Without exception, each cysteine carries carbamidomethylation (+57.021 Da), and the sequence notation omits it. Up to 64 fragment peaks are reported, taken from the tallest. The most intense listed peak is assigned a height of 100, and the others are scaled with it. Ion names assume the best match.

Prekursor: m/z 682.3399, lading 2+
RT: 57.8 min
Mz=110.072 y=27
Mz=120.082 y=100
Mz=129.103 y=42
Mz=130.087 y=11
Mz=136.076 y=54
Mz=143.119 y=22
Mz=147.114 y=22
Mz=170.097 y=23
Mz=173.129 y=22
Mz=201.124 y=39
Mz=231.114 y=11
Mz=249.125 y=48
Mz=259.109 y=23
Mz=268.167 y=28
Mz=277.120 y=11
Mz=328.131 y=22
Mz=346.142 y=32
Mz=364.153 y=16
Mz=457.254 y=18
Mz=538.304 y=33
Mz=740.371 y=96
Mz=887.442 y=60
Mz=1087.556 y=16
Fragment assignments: 457.25: y4; 740.37: y7 +GPE; 887.44: y8 +F; 1087.56: y10 +SL; 277.12: b2 +EF; 364.15: b3 +S; 259.11: b2-H2O; 346.14: b3-H2O; 249.13: a2; 173.13: SL-CO internal; 201.12: SL internal; 120.08: immonium F
Leading candidate: EFSLFGPEQGPR, probable
PTMs: none; Precursor error: +6.2 ppm; Matched intensity: 62%; Backbone bonds with an ion: 5 of 11; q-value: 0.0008; Taxon: Equus caballus; Residues whose order the peaks leave open: E1-F2, G6-E8, Q9-R12

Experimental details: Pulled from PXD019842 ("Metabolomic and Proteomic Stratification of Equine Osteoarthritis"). The analysed material came from Equus caballus. The protease used was trypsin. Analysis was carried out on Q Exactive.